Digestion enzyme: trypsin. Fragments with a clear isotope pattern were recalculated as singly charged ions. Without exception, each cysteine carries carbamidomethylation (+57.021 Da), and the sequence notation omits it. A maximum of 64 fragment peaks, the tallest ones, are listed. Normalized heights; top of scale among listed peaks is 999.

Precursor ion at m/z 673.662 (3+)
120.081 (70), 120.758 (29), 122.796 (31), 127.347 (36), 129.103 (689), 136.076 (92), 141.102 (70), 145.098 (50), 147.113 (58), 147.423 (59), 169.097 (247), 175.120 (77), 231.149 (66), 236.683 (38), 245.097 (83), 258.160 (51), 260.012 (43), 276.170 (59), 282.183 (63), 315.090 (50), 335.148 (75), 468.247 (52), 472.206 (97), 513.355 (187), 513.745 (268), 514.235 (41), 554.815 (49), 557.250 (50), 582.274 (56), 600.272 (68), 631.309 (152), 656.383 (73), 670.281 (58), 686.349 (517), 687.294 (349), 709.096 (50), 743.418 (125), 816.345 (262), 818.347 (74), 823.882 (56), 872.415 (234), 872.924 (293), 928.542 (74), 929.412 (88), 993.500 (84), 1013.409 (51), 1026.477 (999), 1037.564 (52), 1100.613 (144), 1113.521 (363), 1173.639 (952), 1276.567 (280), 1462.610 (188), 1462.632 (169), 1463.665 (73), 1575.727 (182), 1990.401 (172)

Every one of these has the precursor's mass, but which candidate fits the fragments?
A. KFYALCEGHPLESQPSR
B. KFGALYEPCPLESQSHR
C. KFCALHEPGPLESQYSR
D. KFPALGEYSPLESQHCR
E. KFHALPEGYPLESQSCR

Option: D; peptide: KFPALGEYSPLESQHCR. b and y ions with a match: 3 for A, 6 for B, 3 for C, 19 for D and 4 for E.

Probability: 0.99
Ion assignments: y1 175.12, y2 335.15, y3 472.21, y4 600.27, y5 687.29, y6 816.35, y7 929.41, y8 1026.48, y8^2 513.75, y9 1113.52, y9^2 557.25, y10 1276.57, y12 1462.63, y13 1575.73, y14^2 823.88, y15^2 872.42, b2 276.17, b7 743.42, b9 993.50, y5-NH3 670.28, b2-H2O 258.16, int PA-CO 141.10, int PA 169.10, int PAL 282.18, int PALGE 468.25, int PALGEY 631.31, imm(F) 120.08, imm(Y) 136.08, y15^2 iso1 872.92